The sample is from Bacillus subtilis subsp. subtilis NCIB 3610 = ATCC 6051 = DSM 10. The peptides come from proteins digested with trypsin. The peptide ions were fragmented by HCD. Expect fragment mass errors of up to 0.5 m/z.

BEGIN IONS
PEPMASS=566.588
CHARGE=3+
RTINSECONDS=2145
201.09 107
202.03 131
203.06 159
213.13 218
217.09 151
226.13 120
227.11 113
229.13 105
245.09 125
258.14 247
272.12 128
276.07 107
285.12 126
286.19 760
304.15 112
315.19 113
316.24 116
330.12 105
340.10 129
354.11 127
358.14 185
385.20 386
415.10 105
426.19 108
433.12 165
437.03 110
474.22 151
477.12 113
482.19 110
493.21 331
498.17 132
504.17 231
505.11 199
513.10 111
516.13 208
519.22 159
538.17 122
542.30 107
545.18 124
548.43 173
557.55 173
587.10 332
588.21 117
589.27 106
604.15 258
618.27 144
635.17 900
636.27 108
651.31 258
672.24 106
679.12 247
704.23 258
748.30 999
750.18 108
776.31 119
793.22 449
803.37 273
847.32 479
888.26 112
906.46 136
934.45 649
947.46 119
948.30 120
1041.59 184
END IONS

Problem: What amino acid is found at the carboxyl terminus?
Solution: Lysine, symbol K.

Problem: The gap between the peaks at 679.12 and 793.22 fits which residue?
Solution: Here the gap is 114.10, a match for asparagine (N) with its residue mass of 114.04.

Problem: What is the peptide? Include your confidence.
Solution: SNSNLFEINC[Carbamidomethyl]NEEK
Probability correct: 0.99

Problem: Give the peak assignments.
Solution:
ion	m/z
y2	276.07
y4	519.22
y5	679.12
y6	793.22
y7	906.46
b2	202.03
b5	516.13
b4-H2O	385.20
b5-H2O	498.17
b13²⁺ or y6-NH3	776.31